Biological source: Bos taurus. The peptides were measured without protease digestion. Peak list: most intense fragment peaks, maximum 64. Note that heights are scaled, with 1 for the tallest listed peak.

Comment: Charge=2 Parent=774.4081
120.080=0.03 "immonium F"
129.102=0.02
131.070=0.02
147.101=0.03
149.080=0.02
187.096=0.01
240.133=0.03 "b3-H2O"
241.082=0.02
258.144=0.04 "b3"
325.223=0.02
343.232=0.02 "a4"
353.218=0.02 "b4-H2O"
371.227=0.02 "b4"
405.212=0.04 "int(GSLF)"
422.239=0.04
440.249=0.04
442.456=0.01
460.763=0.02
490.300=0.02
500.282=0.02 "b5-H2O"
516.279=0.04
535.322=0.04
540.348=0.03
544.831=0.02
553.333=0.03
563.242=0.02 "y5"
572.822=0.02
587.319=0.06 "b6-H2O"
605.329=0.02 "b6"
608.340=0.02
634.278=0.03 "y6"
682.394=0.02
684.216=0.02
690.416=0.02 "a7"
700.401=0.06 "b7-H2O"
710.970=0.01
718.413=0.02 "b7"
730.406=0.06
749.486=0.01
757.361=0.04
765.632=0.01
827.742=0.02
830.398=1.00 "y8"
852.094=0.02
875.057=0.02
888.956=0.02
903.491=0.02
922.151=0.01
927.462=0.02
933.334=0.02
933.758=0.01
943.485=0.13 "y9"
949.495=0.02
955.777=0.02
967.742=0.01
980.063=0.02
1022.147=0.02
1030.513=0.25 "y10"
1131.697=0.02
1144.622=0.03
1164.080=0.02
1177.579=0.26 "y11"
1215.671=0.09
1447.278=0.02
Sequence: IGSLFSIPVASDRDA, almost certain
Calculated mass: 1546.7991 Da | Intensity explained: 66% | Backbone bonds with an ion: 7 of 14 | Source protein: Protocadherin 1 (PCDH1, A0AAA9SN71) | Position in protein: 183-197 | Neutral mass: 1546.802 Da